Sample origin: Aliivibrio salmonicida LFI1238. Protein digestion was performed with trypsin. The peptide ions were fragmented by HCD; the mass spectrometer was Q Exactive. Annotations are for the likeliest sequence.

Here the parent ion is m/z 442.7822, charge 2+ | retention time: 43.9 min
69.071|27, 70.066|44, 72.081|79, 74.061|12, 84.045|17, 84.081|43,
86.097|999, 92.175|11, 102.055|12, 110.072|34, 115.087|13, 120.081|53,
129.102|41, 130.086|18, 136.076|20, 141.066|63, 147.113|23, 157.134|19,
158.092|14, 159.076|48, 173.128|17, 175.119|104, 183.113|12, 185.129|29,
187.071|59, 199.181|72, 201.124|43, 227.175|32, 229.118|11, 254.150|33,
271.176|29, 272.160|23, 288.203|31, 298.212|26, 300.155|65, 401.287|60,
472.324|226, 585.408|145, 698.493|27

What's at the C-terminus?
Arginine, symbol R.

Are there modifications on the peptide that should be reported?
No modifications to list.

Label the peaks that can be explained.
| m/z | ion |
|---|---|
| 86.10 | imm L/I |
| 472.32 | y4 |
| 585.41 | y5 |
| 175.12 | y1 |
| 199.18 | int IL-CO |
| 300.16 | b3 |
| 401.29 | y3 |
| 187.07 | b2 |
| 159.08 | a2 |
| 201.12 | int DI-CO |
| 227.18 | int IL |
| 288.20 | y2 |
| 271.18 | y2-NH3 |
| 185.13 | int LA |
| 698.49 | y6 |
| 298.21 | int ILA |
| 272.16 | a3 |
| 157.13 | int LA-CO |
| 158.09 | y1-NH3 |
| 229.12 | int DI |

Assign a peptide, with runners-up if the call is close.
ADILALIR (very strong)

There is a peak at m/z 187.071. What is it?
It is b2 at m/z 187.071: the first 2 residues (AD), charge 1+.

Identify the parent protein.
Elongation factor P--(R)-beta-lysine ligase (epmA, B6EMR7), residues 23 to 30.

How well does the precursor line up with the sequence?
Calculated m/z 442.7818 implies an error of +0.8 ppm.